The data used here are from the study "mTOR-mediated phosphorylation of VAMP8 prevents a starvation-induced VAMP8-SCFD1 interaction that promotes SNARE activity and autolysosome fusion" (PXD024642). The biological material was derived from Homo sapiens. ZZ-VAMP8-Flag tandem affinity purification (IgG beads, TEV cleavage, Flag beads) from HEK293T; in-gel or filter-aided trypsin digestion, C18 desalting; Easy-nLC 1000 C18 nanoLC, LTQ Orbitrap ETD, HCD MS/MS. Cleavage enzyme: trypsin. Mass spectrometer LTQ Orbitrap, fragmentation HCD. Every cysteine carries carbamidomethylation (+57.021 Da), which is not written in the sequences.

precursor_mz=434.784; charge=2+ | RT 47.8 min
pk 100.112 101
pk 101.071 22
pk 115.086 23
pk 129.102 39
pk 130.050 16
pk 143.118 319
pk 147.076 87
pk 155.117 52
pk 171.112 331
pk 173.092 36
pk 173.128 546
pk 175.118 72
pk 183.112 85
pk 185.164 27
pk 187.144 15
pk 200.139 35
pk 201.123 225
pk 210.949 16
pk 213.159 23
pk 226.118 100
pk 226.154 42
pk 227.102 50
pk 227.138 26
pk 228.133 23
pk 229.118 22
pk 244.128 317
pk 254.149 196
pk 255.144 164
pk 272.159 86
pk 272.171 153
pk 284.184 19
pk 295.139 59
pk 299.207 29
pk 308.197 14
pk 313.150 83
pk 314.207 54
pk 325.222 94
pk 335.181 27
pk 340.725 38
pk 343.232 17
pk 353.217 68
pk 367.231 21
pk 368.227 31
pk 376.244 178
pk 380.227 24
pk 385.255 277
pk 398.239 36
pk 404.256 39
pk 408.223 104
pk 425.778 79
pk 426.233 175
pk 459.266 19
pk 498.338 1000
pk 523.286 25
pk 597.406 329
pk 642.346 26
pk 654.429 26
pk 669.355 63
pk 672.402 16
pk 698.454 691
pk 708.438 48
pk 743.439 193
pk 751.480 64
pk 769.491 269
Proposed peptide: TGLVLLPR
Estimated probability: 99%
PTMs: none
Elemental formula: C40H73N11O10
Matched intensity: 29%
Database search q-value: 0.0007
From protein: Isoform 2 of Transmembrane gamma-carboxyglutamic acid protein 1 (PRRG1, O14668-2)
Location: 57-64
Protein's organism: Homo sapiens
Observed mass: 867.553 Da
Ion assignments:
pk 100.112 101 (unassigned)
pk 101.071 22 (unassigned)
pk 115.086 23 (unassigned)
pk 129.102 39 (unassigned)
pk 130.050 16 (unassigned)
pk 143.118 319 (unassigned)
pk 147.076 87 (unassigned)
pk 155.117 52 (unassigned)
pk 171.112 331 (unassigned)
pk 173.092 36 (unassigned)
pk 173.128 546 (unassigned)
pk 175.118 72 (y1)
pk 183.112 85 (unassigned)
pk 185.164 27 (unassigned)
pk 187.144 15 (unassigned)
pk 200.139 35 (unassigned)
pk 201.123 225 (unassigned)
pk 210.949 16 (unassigned)
pk 213.159 23 (unassigned)
pk 226.118 100 (unassigned)
pk 226.154 42 (unassigned)
pk 227.102 50 (unassigned)
pk 227.138 26 (unassigned)
pk 228.133 23 (unassigned)
pk 229.118 22 (unassigned)
pk 244.128 317 (unassigned)
pk 254.149 196 (b3-H2O)
pk 255.144 164 (y2-NH3)
pk 272.159 86 (b3)
pk 272.171 153 (y2)
pk 284.184 19 (unassigned)
pk 295.139 59 (unassigned)
pk 299.207 29 (y5(2+))
pk 308.197 14 (unassigned)
pk 313.150 83 (unassigned)
pk 314.207 54 (unassigned)
pk 325.222 94 (unassigned)
pk 335.181 27 (unassigned)
pk 340.725 38 (unassigned)
pk 343.232 17 (unassigned)
pk 353.217 68 (b4-H2O)
pk 367.231 21 (unassigned)
pk 368.227 31 (y3-NH3)
pk 376.244 178 (unassigned)
pk 380.227 24 (unassigned)
pk 385.255 277 (y3)
pk 398.239 36 (unassigned)
pk 404.256 39 (unassigned)
pk 408.223 104 (unassigned)
pk 425.778 79 (parent-H2O(2+))
pk 426.233 175 (unassigned)
pk 459.266 19 (unassigned)
pk 498.338 1000 (y4)
pk 523.286 25 (unassigned)
pk 597.406 329 (unassigned)
pk 642.346 26 (unassigned)
pk 654.429 26 (unassigned)
pk 669.355 63 (unassigned)
pk 672.402 16 (unassigned)
pk 698.454 691 (unassigned)
pk 708.438 48 (unassigned)
pk 743.439 193 (unassigned)
pk 751.480 64 (unassigned)
pk 769.491 269 (unassigned)